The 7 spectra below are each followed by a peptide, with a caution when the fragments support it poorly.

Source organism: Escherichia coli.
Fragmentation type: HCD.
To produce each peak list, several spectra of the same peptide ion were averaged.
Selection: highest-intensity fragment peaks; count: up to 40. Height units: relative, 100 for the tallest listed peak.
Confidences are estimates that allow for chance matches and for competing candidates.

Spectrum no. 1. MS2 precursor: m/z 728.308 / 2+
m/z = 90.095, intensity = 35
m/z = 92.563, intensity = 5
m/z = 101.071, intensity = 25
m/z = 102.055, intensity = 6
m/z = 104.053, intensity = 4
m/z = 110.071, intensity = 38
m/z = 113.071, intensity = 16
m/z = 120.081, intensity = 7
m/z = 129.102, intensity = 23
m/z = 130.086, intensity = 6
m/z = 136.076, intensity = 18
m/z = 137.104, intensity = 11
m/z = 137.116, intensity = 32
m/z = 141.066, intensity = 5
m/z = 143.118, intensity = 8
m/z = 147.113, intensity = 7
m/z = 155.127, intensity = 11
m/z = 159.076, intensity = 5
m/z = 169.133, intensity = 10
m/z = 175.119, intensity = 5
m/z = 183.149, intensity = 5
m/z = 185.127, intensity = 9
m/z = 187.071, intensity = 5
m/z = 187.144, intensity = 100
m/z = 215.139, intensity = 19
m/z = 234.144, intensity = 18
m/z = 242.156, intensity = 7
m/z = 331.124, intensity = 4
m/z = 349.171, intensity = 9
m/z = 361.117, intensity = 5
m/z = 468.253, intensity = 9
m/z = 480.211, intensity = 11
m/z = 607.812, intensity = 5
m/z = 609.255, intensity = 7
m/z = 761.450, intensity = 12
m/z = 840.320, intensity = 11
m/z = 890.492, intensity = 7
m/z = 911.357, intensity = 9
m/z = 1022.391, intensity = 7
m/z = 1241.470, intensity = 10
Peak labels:
- 101.071: Q immonium
- 102.055: E immonium
- 104.053: M immonium
- 129.102: y1-H2O
- 130.086: y1-NH3
- 147.113: y1
- 187.144: a2
- 215.139: b2
- 234.144: y2
- 331.124: SDQ internal
- 349.171: y3
- 361.117: CQE internal
- 480.211: y4
- 609.255: y5
- 840.320: y7
- 911.357: y8
- 1022.391: y9-NH3
- 1241.470: y11
Proposed peptides:
#1 TLSDQACQEMDSK, firm
Monoisotopic mass: 1454.6017 Da; Matched intensity: 51%

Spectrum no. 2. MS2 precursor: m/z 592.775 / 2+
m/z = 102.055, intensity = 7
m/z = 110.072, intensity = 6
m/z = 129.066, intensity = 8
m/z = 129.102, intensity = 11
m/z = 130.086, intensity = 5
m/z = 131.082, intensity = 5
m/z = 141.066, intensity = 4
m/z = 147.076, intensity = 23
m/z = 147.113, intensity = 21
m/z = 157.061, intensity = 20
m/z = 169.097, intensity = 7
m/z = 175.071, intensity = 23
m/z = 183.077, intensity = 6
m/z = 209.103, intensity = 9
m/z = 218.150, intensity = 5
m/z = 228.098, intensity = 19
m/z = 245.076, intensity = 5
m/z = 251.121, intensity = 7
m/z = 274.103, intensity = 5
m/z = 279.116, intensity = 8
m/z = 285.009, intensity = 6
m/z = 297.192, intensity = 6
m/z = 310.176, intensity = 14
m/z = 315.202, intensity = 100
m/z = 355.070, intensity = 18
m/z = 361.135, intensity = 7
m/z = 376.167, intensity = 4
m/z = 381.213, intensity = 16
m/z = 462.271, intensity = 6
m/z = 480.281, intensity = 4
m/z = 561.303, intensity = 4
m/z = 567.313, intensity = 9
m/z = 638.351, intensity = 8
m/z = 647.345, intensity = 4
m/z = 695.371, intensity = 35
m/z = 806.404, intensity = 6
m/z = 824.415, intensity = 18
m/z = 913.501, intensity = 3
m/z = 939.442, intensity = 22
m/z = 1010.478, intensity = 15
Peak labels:
- 102.055: E immonium
- 129.066: GA internal
- 129.102: y1-H2O
- 130.086: y1-NH3
- 147.076: a2
- 147.113: y1
- 157.061: b2-H2O
- 175.071: b2
- 228.098: b3-H2O
- 245.076: DE internal
- 274.103: SAD internal
- 310.176: y2
- 361.135: b4
- 381.213: y3
- 462.271: y4-H2O
- 480.281: y4
- 567.313: y5
- 638.351: y6
- 695.371: y7
- 806.404: y8-H2O
- 824.415: y8
- 939.442: y9
- 1010.478: y10
Proposed peptides:
#1 SSADEGASVAYK, firm
Monoisotopic mass: 1183.5357 Da; Matched intensity: 60%

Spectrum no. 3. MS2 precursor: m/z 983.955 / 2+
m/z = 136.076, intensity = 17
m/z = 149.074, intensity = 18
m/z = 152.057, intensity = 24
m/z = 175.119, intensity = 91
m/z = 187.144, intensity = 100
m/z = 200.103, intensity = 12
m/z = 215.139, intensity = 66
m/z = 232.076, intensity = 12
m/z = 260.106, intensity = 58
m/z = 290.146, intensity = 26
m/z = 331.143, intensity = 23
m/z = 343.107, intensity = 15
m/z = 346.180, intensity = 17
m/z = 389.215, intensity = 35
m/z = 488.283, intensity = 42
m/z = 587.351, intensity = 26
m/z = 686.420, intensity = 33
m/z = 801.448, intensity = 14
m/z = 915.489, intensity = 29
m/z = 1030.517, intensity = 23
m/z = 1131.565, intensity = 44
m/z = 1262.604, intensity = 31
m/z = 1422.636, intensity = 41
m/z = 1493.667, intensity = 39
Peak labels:
- 175.119: y1
- 187.144: a2
- 200.103: QA internal
- 215.139: b2
- 232.076: AC[Carbamidomethyl] internal
- 260.106: MQ internal
- 290.146: y2
- 331.143: MQA internal
- 346.180: b3
- 389.215: y3
- 488.283: y4
- 587.351: y5
- 686.420: y6
- 801.448: y7
- 915.489: y8
- 1030.517: y9
- 1131.565: y10
- 1262.604: y11
- 1422.636: y12
- 1493.667: y13
Proposed peptides:
#1 TIMQAC[Carbamidomethyl]MTDNDVVVVDR, firm
Monoisotopic mass: 1965.8958 Da; Matched intensity: 91%

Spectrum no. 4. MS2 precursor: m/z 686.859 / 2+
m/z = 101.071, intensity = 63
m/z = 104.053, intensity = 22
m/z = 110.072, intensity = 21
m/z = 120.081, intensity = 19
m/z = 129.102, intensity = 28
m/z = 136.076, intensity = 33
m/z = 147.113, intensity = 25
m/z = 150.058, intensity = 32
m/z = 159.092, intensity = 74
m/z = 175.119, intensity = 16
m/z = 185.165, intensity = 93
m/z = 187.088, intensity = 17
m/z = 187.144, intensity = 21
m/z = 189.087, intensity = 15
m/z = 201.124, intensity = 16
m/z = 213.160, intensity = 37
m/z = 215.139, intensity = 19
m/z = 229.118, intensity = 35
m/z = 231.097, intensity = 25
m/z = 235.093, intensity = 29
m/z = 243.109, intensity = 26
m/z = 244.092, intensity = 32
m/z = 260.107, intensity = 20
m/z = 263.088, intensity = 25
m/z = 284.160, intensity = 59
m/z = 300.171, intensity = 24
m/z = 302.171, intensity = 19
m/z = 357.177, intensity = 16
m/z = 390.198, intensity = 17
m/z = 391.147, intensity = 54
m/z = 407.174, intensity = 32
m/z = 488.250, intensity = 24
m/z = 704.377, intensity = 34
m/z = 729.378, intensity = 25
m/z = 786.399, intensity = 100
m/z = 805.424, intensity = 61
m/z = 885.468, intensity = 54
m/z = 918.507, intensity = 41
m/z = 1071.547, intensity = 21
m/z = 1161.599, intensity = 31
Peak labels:
- 101.071: Q immonium
- 129.102: y1-H2O
- 147.113: y1
- 159.092: W immonium
- 189.087: b2
- 284.160: b3-H2O
- 302.171: b3
- 357.177: IQD internal
- 390.198: y3
- 488.250: b4
- 729.378: y6
- 786.399: y7
- 885.468: y8
- 1071.547: y9
Proposed peptides:
#1 STLWVGPEIQDK, firm
Monoisotopic mass: 1371.7034 Da; Matched intensity: 40%

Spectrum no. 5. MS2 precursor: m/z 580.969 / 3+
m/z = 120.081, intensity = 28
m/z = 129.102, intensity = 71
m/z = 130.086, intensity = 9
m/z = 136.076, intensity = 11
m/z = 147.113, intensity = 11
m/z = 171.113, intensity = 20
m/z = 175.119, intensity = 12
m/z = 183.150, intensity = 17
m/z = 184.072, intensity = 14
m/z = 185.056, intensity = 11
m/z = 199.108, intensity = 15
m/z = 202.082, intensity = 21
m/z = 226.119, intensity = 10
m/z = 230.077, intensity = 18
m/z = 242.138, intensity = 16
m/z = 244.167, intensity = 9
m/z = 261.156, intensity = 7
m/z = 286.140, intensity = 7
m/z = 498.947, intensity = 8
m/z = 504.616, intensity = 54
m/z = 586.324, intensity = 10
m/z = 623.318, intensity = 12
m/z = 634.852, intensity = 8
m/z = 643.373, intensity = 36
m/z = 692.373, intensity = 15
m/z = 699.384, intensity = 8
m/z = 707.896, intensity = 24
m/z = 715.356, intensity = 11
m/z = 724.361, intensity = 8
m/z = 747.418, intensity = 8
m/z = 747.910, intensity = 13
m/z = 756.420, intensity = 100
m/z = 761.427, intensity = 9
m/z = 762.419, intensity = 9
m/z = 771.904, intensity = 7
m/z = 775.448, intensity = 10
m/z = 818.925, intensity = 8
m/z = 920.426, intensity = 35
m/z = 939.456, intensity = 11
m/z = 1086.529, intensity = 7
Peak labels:
- 120.081: F immonium
- 129.102: y1-H2O
- 130.086: y1-NH3
- 147.113: y1
- 171.113: a2
- 199.108: b2
- 261.156: y2
- 623.318: y6
- 715.356: y13(2+)
- 724.361: y7
- 771.904: y14(2+)
- 939.456: y9
- 1086.529: y10
Proposed peptides:
#1 TPITNKFTNTSGFANK, firm
Monoisotopic mass: 1739.8842 Da; Matched intensity: 30%

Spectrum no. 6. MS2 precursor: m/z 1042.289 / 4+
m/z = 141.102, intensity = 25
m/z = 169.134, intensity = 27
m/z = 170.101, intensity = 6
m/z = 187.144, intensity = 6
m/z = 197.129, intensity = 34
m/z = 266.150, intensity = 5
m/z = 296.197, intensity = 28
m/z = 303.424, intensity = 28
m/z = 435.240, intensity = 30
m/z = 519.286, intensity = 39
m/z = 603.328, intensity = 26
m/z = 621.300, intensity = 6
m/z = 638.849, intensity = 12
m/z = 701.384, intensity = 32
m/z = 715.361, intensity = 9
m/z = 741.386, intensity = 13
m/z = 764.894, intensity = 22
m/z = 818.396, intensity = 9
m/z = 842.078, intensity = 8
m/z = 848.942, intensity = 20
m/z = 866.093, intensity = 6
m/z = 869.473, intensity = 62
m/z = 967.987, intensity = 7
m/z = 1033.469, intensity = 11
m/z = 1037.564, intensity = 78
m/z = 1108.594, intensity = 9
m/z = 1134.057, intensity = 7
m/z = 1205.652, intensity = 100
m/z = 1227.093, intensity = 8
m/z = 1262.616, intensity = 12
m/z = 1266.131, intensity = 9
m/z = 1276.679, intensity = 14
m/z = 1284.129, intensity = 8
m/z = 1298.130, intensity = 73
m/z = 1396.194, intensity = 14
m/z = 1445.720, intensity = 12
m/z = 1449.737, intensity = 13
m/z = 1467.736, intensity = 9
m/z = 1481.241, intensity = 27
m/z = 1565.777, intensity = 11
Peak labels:
- 187.144: a2
- 197.129: b2-H2O
- 266.150: PAP internal
- 296.197: PVV internal
- 435.240: y8(2+)
- 519.286: y10(2+)
- 603.328: y12(2+)
- 621.300: b12-H2O(2+)
- 638.849: y13(2+)
- 701.384: y6
- 715.361: b14(2+)
- 741.386: b7
- 764.894: b15(2+)
- 818.396: b23(3+)
- 842.078: b24(3+)
- 869.473: y8
- 967.987: b18(2+)
- 1037.564: y10
- 1108.594: y11
- 1134.057: b21(2+)
- 1205.652: y12
- 1227.093: b23(2+)
- 1262.616: b24(2+)
- 1276.679: y13
- 1298.130: b25(2+)
- 1396.194: b27(2+)
- 1445.720: b28(2+)
- 1481.241: b29(2+)
Proposed peptides:
#1 TIGTRPDNGM[Oxidation]LSLGVSYRFGQGEAAPVVAPAPAPAPEVQTK, good
Monoisotopic mass: 4165.1266 Da; Matched intensity: 80%

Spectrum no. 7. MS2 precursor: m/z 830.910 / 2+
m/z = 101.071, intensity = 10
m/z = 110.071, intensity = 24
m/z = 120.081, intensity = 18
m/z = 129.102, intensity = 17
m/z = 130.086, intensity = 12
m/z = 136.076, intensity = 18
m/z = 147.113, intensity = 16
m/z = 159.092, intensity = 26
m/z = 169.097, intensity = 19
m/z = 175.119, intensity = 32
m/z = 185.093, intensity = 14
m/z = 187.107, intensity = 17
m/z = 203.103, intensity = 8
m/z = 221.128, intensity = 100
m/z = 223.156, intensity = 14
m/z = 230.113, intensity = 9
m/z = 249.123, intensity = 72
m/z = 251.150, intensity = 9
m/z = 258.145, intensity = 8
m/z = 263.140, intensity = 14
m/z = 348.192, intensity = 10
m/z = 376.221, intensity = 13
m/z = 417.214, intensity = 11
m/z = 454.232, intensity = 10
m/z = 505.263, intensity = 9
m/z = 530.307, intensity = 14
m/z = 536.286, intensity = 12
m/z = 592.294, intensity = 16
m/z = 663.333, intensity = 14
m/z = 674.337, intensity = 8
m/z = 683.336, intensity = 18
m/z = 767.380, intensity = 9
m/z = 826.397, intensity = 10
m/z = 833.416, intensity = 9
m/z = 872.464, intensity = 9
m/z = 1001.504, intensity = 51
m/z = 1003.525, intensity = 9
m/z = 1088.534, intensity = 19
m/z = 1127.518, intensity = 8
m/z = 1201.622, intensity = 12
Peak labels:
- 101.071: Q immonium
- 175.119: y1
- 185.093: b2-H2O
- 203.103: b2
- 530.307: y4
- 872.464: y7
- 1001.504: y8
- 1088.534: y9
- 1201.622: y10
Proposed peptides:
#1 TTEGALSEINN[Deamidated]NLQR, fair
#2 TTEGALSEIN[Deamidated]NNLQR, speculative